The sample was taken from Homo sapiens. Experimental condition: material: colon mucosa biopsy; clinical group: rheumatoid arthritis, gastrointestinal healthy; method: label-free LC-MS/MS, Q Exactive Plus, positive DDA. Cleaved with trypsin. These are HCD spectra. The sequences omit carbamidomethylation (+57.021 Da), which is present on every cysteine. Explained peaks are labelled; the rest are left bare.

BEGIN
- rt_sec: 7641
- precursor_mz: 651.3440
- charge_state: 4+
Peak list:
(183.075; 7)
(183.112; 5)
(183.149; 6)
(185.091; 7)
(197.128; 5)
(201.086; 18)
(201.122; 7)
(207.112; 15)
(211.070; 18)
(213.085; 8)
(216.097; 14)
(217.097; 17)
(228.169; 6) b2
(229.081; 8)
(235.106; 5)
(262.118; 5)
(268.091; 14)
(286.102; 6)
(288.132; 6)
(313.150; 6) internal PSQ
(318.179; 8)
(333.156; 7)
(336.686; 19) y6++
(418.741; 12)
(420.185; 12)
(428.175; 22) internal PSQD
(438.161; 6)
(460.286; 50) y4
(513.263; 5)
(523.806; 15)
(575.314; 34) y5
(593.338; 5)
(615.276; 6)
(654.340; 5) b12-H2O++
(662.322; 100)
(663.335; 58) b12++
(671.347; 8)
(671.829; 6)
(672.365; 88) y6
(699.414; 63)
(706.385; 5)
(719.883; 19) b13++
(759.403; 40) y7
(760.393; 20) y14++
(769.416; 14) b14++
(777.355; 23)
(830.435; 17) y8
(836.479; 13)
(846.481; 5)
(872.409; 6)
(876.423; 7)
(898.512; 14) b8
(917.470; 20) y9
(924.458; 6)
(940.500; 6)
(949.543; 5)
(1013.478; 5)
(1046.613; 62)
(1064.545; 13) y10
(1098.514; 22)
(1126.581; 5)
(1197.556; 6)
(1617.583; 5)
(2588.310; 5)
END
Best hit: KVTSVVFHPSQDLVFSASPDATIR selected as M+1 90%
Modified residues: none
Molecular formula: C117H185N31O36
Theoretical neutral mass: 2600.3599 Da
Share of listed intensity explained: 42%
Bonds covered: 12 of 23
Protein: Pre-mRNA-processing factor 19 (PRPF19, Q9UMS4)
Position in protein: 266-289
Observed mass: 2601.347 Da (M+1 peak)